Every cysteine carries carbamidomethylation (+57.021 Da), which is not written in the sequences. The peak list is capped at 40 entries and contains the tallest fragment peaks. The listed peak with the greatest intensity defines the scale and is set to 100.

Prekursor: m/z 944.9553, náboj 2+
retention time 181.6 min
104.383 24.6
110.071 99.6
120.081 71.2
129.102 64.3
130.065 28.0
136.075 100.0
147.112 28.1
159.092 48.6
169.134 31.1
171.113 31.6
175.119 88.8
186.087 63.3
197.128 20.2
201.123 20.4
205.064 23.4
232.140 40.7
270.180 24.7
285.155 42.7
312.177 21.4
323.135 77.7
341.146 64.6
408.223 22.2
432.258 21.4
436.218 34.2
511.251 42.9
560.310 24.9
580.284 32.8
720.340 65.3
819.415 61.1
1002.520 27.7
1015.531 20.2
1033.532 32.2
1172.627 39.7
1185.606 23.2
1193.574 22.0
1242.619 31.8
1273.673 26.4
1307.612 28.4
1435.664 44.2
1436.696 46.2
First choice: [Gln->pyro-Glu]-QGATLGANCTIVCGATVGR
How sure: 99%
Not ruled out: none close
Modified residues: cyclisation to pyroglutamate on the N-terminus; Calculated mass: 1887.8931 Da; Mass error: +1.6 ppm; Backbone bonds with an ion: 12 of 18
Assignments:
171.11: int. LG
175.12: y1
186.09: int. AN
201.12: int. TV
232.14: y2
323.14: b4-H2O
341.15: b4
432.26: y4
436.22: b5-H2O
511.25: b6
560.31: y6
720.34: y7
819.42: y8
1015.53: y10-H2O
1033.53: y10
1193.57: y11
1307.61: y12
1435.66: y14

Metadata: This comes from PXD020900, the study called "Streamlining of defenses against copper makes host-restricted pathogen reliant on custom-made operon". Sample from Bordetella bronchiseptica. Experimental condition: material: cells; medium: Stainer-Scholte medium. Proteins were subjected to digestion with trypsin. Instrument | Q Exactive.